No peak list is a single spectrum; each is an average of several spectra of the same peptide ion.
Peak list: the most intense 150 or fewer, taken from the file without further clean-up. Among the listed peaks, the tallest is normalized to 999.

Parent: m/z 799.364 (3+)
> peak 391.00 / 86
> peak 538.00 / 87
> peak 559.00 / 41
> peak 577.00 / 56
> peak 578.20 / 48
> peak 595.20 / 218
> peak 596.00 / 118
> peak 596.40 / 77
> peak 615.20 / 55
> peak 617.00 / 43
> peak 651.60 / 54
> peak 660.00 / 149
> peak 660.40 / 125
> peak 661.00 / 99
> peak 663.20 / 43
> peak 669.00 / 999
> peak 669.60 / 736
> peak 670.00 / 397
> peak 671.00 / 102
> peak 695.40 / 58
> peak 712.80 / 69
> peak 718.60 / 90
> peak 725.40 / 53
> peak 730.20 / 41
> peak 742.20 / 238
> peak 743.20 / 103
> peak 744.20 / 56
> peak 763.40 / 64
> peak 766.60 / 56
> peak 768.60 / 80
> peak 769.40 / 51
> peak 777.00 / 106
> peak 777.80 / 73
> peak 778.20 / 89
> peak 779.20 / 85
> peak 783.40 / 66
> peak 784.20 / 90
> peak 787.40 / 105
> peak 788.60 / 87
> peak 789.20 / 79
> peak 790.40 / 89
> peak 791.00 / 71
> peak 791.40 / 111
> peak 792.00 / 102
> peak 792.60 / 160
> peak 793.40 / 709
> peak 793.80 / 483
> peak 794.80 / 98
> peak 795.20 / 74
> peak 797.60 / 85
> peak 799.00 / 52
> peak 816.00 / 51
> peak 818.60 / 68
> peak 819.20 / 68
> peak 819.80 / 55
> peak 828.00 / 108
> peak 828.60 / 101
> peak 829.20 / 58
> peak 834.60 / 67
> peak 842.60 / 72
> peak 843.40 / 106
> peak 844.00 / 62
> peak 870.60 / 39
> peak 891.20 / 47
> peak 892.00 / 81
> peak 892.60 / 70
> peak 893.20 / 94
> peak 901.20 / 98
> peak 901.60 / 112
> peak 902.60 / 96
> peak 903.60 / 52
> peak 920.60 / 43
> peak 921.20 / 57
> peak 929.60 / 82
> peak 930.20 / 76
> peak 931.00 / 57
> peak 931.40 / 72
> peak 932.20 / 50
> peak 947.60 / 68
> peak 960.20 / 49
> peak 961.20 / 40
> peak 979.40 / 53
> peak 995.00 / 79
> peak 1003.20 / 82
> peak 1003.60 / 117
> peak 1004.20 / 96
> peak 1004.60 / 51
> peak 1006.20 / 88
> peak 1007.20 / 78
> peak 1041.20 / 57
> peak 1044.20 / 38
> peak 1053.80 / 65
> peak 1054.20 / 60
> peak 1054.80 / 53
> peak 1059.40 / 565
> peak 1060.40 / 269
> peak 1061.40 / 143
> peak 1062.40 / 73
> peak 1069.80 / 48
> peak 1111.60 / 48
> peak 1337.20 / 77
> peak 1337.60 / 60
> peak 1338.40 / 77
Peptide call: KMEIIDDDVPSM[Oxidation]YTFGFTDR
Probability: 99%
Mods: oxidation on M12; Elemental formula: C105H158N24O36S2; Calculated monoisotopic mass: 2395.0712 Da; Explained intensity: 37%; Order not fixed by the main ion series: K1-E3, P10-M12, T18-D19
Peaks accounted for: 391.00 [y3], 538.00 [y4], 595.20 [y5], 615.20 [b5], 660.40 [y11-H2O 2+], 669.00 [y11 2+], 718.60 [y12 2+], 730.20 [b6], 742.20 [y6], 743.20 [y6 13C], 793.40 [parent-H2O 3+], 828.00 [b14 2+], 843.40 [y7], 901.60 [b15 2+], 1003.60 [b17 2+], 1004.20 [y17 2+], 1006.20 [y8], 1059.40 [b9], 1060.40 [b9 13C], 1111.60 [b19 2+], 1337.60 [y11]

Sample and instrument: The sample was prepared from Danio rerio. Fragmented by CID. Fragments were measured at unit resolution, so match them within 0.5 m/z.